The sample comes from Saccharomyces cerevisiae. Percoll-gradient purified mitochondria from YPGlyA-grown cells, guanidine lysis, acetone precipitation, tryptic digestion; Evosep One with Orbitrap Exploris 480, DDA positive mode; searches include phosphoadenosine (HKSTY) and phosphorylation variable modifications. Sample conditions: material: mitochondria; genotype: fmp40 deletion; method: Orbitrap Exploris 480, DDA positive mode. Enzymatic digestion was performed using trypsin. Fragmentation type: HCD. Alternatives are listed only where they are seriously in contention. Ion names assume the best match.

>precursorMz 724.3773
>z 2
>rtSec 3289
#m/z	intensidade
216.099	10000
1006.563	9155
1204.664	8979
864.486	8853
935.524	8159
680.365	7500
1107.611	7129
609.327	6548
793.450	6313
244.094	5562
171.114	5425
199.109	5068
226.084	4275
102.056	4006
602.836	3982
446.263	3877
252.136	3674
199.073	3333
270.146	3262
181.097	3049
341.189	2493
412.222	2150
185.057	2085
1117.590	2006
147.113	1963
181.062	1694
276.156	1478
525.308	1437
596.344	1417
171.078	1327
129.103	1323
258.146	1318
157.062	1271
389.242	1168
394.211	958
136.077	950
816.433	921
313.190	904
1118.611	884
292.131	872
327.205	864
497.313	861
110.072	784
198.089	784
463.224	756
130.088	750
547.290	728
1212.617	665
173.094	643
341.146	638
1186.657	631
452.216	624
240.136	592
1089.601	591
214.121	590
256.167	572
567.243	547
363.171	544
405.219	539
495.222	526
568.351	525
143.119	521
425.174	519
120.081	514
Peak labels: {"147.113": "y1", "276.156": "y2", "389.242": "y3", "446.263": "y4", "609.327": "y5", "680.365": "y6", "793.450": "y7", "864.486": "y8", "935.524": "y9", "1006.563": "y10", "1107.611": "y11", "1204.664": "y12", "602.836": "y12++", "244.094": "b2", "341.146": "b3", "129.103": "y1-H2O", "130.088": "y1-NH3", "258.146": "y2-H2O", "1089.601": "y11-H2O", "1186.657": "y12-H2O", "226.084": "b2-H2O", "495.222": "b5-H2O", "567.243": "b6-NH3", "216.099": "a2", "143.119": "internal GL-CO", "171.114": "internal GL", "173.094": "internal TA", "181.097": "internal PT-H2O", "199.109": "internal PT", "214.121": "internal AAA", "252.136": "internal PTA-H2O", "256.167": "internal AAL", "270.146": "internal PTA", "292.131": "internal AYG", "327.205": "internal AAAL", "405.219": "internal LAYG", "412.222": "internal PTAAA", "463.224": "internal YGLE", "525.308": "internal PTAAAL", "102.056": "Imm-E", "136.077": "Imm-Y"}
Candidates:
* NEPTAAALAYGLEK (confidence 99%)
Modifications: none
Elemental formula: C64H102N16O22
Calculated mass: 1446.7355 Da
Precursor mass error: +3.2 ppm
Species: Saccharomyces cerevisiae
Stretches of unproven order: N1-E2